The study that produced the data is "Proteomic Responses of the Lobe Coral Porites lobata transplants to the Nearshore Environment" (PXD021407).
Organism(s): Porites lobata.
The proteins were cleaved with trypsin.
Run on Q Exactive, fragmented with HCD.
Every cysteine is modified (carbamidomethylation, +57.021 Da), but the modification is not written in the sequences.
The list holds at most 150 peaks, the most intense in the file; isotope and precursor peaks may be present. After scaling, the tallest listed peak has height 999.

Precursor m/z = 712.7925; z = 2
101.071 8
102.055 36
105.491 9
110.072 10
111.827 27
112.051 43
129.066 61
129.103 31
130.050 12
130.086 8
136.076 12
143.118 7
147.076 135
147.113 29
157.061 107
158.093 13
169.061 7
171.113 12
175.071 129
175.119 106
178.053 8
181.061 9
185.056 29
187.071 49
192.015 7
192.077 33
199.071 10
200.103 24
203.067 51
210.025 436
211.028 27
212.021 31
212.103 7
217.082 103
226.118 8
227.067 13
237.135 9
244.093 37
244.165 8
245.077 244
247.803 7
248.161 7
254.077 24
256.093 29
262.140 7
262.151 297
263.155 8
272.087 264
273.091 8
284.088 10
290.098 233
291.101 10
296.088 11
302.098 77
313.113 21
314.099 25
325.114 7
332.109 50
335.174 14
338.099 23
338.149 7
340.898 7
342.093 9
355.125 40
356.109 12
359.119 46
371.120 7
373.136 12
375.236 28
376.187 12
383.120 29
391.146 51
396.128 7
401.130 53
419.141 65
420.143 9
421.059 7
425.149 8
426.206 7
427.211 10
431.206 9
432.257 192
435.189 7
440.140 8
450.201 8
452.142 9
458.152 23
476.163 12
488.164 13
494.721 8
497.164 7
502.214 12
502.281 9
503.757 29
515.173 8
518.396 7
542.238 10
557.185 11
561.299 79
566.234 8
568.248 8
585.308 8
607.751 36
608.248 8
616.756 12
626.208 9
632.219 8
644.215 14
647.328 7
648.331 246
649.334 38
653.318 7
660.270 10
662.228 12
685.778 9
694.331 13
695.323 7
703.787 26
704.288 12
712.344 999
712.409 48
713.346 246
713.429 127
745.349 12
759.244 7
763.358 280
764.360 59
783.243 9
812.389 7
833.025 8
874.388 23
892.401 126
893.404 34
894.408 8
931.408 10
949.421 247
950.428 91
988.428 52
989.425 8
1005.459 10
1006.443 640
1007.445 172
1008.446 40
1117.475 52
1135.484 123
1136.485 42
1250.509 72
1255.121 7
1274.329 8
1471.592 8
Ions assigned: 102.055 Imm-E, 143.118 internal-GI-CO, 147.076 a(2), 157.061 b(2)-H2O, 158.093 y(1)-NH3, 169.061 internal-EG-H2O, 171.113 internal-GI, 175.071 b(2), 175.119 y(1), 185.056 internal-SD-H2O, 187.071 internal-EG, 199.071 internal-SE-H2O, 203.067 internal-SD, 217.082 internal-SE, 227.067 internal-DE-H2O, 244.093 internal-EGG, 245.077 internal-DE, 262.151 y(2), 263.155 y(2) isotope, 272.087 b(3)-H2O, 273.091 b(3)-H2O isotope, 284.088 internal-DEG-H2O, 290.098 b(3), 291.101 b(3) isotope, 302.098 internal-DEG, 314.099 internal-SDE-H2O, 332.109 internal-SDE, 359.119 internal-DEGG, 373.136 internal-EGGE, 375.236 y(3), 391.146 a(4), 401.130 b(4)-H2O, 419.141 b(4), 420.143 b(4) isotope, 432.257 y(4), 458.152 b(5)-H2O, 476.163 b(5), 494.721 y(10)-H2O 2+, 515.173 b(6)-H2O, 561.299 y(5), 568.248 y(11) 2+, 616.756 y(12)-H2O 2+, 644.215 b(7)-H2O, 648.331 y(6), 649.334 y(6) isotope, 660.270 y(13)-H2O 2+, 662.228 b(7), 703.787 prec-H2O 2+, 704.288 prec-H2O 2+ isotope, 745.349 y(7)-H2O, 759.244 b(8)-H2O, 763.358 y(7), 764.360 y(7) isotope, 874.388 y(8)-H2O, 892.401 y(8), 893.404 y(8) isotope, 894.408 y(8) 2nd isotope, 931.408 y(9)-H2O, 949.421 y(9), 950.428 y(9) isotope, 988.428 y(10)-H2O, 989.425 y(10)-H2O isotope, 1006.443 y(10), 1007.445 y(10) isotope, 1008.446 y(10) 2nd isotope, 1117.475 y(11)-H2O, 1135.484 y(11), 1136.485 y(11) isotope, 1250.509 y(12)
Likeliest peptide: SSDEGGEDSEGISR 99%
Mods: none
Elemental formula: C53H85N17O29
Precursor mass error: +0.4 ppm
Cleavages seen: 12 of 13
Protein match: ZP domain-containing protein (PLOB_00047135, A0ABN8PSH2)
Location: 210-223
Precursor neutral mass: 1423.570 Da
Stretches of unproven order: none